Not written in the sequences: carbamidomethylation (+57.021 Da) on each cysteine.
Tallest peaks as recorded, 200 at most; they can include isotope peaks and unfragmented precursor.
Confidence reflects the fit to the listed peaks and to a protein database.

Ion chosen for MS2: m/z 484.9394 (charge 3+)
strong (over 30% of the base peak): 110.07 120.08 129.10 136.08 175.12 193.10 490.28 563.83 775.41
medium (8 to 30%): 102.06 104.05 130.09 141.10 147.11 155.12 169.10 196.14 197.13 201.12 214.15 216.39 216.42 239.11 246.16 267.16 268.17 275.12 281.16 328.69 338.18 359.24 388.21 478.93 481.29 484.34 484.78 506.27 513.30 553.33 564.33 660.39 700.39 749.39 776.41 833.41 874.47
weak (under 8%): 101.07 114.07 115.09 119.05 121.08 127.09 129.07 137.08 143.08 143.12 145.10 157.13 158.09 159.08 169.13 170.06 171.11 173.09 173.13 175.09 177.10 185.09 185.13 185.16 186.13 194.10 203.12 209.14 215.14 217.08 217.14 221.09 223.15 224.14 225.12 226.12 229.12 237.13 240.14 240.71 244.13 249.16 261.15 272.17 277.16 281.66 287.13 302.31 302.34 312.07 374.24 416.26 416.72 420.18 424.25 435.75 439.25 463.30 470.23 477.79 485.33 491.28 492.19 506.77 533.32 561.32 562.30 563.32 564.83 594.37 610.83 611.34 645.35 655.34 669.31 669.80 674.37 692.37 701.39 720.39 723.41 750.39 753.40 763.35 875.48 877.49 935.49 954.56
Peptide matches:
  QIVTHVDGIMIAR (confidence 99%)
PTMs: none; Chemical formula: C63H109N19O18S; Calculated monoisotopic mass: 1451.7919 Da; Mass error: +3.1 ppm; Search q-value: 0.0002; Measured neutral mass: 1451.796 Da; Residues the ladder does not order: Q1-T4, G8-I9
Ion assignments: 175.12 is y1, 246.16 is y2, 359.24 is y3, 490.28 is y4, 660.39 is y6, 775.41 is y7, 388.21 is y7^2+, 874.47 is y8, 506.27 is y9^2+, 158.09 is y1-NH3, 237.13 is y4-NH3^2+, 224.14 is b2-H2O, 225.12 is b2-NH3, 424.25 is b4-H2O, 561.32 is b5-H2O, 562.30 is b5-NH3, 281.16 is b5-H2O^2+, 833.41 is b8-NH3, 416.72 is b8-H2O^2+, 101.07 is a1, 214.15 is a2, 478.93 is prec-H2O^3+, 338.18 is internal-VTH, 104.05 is immonium M, 110.07 is immonium H, 281.66 is b5-H2O^2+ iso1, 491.28 is y4 iso1, 506.77 is y9^2+ iso1, 776.41 is y7 iso1, 875.48 is y8 iso1

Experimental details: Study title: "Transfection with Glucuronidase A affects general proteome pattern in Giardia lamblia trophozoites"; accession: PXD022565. Organism of origin: Giardia duodenalis assemblage B. Recorded for this sample: strain: WBC6; material: trophozoites; genotype: wild type (untransfected); medium: modified TYI-S-33. Proteolytic enzyme: trypsin. Mass spectrometer: Q Exactive HF. Fragmentation method: HCD.